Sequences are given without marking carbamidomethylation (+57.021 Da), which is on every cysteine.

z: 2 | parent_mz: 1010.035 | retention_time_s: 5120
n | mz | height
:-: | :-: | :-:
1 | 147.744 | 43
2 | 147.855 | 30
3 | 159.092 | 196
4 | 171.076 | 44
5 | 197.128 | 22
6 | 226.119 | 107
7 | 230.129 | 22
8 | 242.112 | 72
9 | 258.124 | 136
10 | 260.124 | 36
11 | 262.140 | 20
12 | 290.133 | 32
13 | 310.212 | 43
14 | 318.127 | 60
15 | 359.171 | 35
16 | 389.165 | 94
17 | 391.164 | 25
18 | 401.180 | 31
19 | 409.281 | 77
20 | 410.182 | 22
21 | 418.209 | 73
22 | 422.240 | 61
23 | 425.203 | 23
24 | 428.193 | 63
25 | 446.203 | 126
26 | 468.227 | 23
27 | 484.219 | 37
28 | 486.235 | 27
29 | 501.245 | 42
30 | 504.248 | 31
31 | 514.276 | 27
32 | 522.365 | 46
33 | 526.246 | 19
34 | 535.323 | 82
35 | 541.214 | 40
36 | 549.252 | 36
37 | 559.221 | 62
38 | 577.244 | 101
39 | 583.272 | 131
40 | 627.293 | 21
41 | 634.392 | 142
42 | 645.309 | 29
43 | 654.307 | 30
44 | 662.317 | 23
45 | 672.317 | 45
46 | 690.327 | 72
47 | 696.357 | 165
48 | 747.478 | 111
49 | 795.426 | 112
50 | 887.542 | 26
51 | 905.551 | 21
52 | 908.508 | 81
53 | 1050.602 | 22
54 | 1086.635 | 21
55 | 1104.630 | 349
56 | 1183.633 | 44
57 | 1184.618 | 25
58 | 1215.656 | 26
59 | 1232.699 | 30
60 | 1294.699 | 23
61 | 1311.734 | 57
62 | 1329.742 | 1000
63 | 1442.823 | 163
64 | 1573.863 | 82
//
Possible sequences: {"STAWMLPQPVLVIGTYDK": "confident"}
Modifications: none; Molecular formula: C94H147N21O26S; Theoretical neutral mass: 2018.0547 Da; Bonds covered: 13 of 17; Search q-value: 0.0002; Species: Segatella baroniae; Order not shown by the fragments: S1-A3, P9-V10, D17-K18
Explained peaks:
* 159.09 = imm(W)
* 171.08 = b2-18
* 197.13 = PV internal
* 226.12 = PQ internal
* 230.13 = AW-28 internal
* 242.11 = b3-18
* 258.12 = AW internal
* 260.12 = b3
* 262.14 = y2
* 290.13 = WM-28 internal
* 310.21 = PVL internal
* 318.13 = WM internal
* 359.17 = TAW internal
* 389.17 = AWM internal
* 409.28 = PVLV internal
* 418.21 = a4
* 422.24 = PQPV internal
* 425.20 = y3
* 428.19 = b4-18
* 446.20 = b4
* 522.37 = PVLVI internal
* 526.25 = y4
* 535.32 = PQPVL internal
* 549.25 = a5
* 577.24 = b5
* 583.27 = y5
* 634.39 = PQPVLV internal
* 672.32 = b6-18
* 690.33 = b6
* 696.36 = y6
* 795.43 = y7
* 908.51 = y8
* 1104.63 = y10
* 1215.66 = y11-17
* 1232.70 = y11
* 1311.73 = y12-18
* 1329.74 = y12
* 1442.82 = y13
* 1573.86 = y14

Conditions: The sample derives from Segatella baroniae B14. Recorded for this sample: strain: B14; material: cells; medium: M2-B. Proteolytic enzyme: trypsin. Fragmentation by HCD; spectra measured on Q Exactive HF.